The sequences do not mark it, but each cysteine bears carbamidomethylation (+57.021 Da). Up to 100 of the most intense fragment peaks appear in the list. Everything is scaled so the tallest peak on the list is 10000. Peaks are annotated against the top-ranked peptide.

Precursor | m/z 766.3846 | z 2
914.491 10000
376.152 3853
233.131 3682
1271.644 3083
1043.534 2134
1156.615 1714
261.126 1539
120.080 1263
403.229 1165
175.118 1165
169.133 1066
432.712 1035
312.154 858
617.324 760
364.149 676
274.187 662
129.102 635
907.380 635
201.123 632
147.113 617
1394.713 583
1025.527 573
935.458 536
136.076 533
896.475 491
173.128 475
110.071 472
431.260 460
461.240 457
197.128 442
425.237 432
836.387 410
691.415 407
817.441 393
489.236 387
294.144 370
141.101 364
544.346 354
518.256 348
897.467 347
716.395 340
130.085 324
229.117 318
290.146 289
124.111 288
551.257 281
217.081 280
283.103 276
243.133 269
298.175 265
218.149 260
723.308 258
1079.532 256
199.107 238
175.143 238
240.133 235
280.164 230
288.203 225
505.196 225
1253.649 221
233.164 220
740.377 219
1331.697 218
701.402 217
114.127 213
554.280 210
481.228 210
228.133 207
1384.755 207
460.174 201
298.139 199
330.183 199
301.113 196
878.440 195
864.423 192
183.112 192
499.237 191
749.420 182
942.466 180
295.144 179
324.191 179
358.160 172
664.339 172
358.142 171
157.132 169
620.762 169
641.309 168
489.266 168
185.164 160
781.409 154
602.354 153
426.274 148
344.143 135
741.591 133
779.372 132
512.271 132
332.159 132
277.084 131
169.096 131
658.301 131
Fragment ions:
- 914.491: y8
- 376.152: b3
- 233.131: a2
- 1271.644: y11
- 1043.534: y9
- 1156.615: y10
- 261.126: b2
- 403.229: y3
- 175.118: y1
- 312.154: b3-64
- 617.324: y5
- 274.187: y2
- 201.123: int(TV)
- 1025.527: y9-18
- 896.475: y8-18
- 173.128: int(TV-28)
- 461.240: a4
- 197.128: b2-64
- 425.237: b4-64
- 817.441: y7
- 489.236: b4
- 518.256: y4
- 897.467: y8-17
- 716.395: y6
- 229.117: int(ID)
- 243.133: int(LE)
- 298.175: int(PTV)
- 199.107: int(PT)
- 280.164: int(PTV-18)
- 554.280: b5-64
- 183.112: int(TV-18)
- 358.160: int(DLE)
- 358.142: b3-18
- 641.309: int(PTVVDE)
- 344.143: int(VDE)
- 512.271: int(PTVVD)
Match: M[Oxidation]IDLEPTVVDEVR
Match probability: 0.99
Other candidates: none
Mods: oxidation on M1; Chemical formula: C65H110N16O24S; Calculated mass: 1530.7600 Da; Mass error: -3.5 ppm; Backbone bonds with an ion: 11 of 12; Protein's organism: Homo sapiens; Neutral mass: 1530.755 Da

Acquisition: Sample from Homo sapiens. Fragmentation used: HCD.